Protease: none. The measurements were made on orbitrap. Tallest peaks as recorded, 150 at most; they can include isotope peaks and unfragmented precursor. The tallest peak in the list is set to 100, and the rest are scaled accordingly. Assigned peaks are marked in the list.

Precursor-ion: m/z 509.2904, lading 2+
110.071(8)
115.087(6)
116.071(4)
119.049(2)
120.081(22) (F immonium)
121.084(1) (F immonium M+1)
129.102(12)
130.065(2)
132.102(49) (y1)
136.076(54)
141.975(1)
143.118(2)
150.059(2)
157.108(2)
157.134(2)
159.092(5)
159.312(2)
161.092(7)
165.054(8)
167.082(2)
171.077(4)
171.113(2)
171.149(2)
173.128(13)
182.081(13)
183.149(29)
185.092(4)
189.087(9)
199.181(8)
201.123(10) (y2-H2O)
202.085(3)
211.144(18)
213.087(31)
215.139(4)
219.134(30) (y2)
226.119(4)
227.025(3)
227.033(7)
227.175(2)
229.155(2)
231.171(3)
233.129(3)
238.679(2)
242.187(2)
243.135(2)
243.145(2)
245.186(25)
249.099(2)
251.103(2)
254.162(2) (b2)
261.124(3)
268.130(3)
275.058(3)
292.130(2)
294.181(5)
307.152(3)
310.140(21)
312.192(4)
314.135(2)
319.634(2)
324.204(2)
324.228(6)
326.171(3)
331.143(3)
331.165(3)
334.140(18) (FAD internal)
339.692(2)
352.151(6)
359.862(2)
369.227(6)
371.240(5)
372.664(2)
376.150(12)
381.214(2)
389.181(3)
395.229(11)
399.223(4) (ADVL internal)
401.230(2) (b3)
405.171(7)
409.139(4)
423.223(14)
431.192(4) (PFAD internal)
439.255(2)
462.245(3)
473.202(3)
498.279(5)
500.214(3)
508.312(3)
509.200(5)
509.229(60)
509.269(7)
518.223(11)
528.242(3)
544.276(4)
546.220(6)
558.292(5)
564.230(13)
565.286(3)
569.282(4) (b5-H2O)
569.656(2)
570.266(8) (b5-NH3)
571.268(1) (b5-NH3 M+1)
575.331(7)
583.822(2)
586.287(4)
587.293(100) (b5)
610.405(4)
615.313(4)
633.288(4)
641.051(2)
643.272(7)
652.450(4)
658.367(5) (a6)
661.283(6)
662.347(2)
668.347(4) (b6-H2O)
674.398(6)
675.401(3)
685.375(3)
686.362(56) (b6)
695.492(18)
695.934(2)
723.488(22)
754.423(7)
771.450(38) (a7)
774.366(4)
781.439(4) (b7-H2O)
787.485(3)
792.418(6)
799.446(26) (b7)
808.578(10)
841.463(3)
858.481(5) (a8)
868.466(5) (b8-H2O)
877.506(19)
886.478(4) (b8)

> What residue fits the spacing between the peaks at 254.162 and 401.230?
The separation is 147.068, consistent with phenylalanine (F) at residue mass 147.068.

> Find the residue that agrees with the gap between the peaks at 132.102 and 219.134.
Subtraction gives 87.032, which matches the residue mass of serine (S) (87.032).

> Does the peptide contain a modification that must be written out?
No modifications to list.

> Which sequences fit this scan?
  RPFADVLSL [very strong, 99%]

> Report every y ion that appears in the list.
y1 and y2.

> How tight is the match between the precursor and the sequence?
A theoretical m/z of 509.2900 puts the error at +0.8 ppm.